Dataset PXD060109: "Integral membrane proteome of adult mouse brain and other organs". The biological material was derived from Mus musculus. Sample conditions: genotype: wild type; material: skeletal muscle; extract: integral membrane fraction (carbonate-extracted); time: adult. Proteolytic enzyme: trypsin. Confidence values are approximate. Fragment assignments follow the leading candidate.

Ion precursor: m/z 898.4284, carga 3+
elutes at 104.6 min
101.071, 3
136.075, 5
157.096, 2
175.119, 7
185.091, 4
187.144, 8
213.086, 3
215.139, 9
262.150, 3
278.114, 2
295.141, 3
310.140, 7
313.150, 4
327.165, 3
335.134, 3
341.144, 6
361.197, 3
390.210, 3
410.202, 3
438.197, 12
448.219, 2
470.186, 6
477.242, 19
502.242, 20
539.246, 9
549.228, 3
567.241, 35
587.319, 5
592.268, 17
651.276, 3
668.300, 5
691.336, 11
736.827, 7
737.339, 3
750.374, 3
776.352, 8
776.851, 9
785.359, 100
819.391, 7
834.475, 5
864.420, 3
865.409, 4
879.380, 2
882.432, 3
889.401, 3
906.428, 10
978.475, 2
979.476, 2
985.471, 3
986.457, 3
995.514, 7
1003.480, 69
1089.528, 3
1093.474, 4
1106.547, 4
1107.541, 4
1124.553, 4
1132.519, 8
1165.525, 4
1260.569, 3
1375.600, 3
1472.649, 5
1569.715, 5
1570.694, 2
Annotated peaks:
m/z 175.119: y1 +R
m/z 262.150: y2 +S
m/z 390.210: y3 +Q
m/z 477.242: y4 +S
m/z 592.268: y5 +D
m/z 691.336: y6 +V
m/z 819.391: y7 +Q
m/z 410.202: y7^2
m/z 906.428: y8 +S
m/z 1003.480: y9 +P
m/z 502.242: y9^2
m/z 1132.519: y10 +E
m/z 1260.569: y11 +Q
m/z 1375.600: y12 +D
m/z 1472.649: y13 +P
m/z 736.827: y13^2
m/z 1569.715: y14 +P
m/z 785.359: y14^2
m/z 215.139: b2 +TL
m/z 882.432: b8
m/z 995.514: b9 +I
m/z 1124.553: b10 +E
m/z 889.401: y8-17
m/z 985.471: y9-18
m/z 986.457: y9-17
m/z 776.352: y14-18^2
m/z 776.851: y14-17^2
m/z 587.319: b6-18
m/z 750.374: b7-18
m/z 864.420: b8-18
m/z 865.409: b8-17
m/z 978.475: b9-17
m/z 1106.547: b10-18
m/z 1107.541: b10-17
m/z 187.144: a2
m/z 157.096: int(PS-28)
m/z 185.091: int(PS)
m/z 213.086: int(PD)
m/z 278.114: int(YN)
m/z 295.141: int(PSQ-18)
m/z 310.140: int(PPD)
m/z 313.150: int(PSQ)
m/z 335.134: int(GYN)
m/z 341.144: int(PDQ)
m/z 438.197: int(PPDQ)
m/z 448.219: int(GYNI)
m/z 470.186: int(PDQE)
m/z 567.241: int(PPDQE)
m/z 101.071: imm. Q
m/z 136.075: imm. Y
m/z 979.476: b9-17 13C
Candidates:
* TLLGYGYNIEPPDQEPSQVDSQSR [99%]
PTMs: none
Elemental formula: C116H177N31O43
Protein match: Ryanodine receptor 1 (Ryr1, E9PZQ0)
Protein positions: 1046-1069
Protein's organism: Mus musculus
Measured neutral mass: 2692.263 Da